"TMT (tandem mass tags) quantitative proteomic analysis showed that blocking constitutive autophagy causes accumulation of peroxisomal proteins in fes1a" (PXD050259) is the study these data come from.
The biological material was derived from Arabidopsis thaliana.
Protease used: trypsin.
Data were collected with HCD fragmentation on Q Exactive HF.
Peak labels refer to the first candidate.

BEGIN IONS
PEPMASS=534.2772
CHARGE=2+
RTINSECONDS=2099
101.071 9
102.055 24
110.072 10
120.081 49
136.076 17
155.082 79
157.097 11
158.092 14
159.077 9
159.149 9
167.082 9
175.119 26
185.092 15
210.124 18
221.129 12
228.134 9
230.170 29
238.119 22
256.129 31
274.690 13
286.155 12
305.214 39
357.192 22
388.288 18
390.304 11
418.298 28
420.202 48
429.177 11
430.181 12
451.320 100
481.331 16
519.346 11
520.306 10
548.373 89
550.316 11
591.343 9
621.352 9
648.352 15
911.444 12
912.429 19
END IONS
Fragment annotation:
* 175.119 = y1
* 420.202 = y4
* 418.298 = b1
* 648.352 = b3
* 158.092 = y1-NH3
* 390.304 = a1
* 305.214 = cleaved tag
Best candidate: [+304.2071]-IDDMGGR
Confidence in the match: 0.75
Runners-up: another sequence or form (0.25)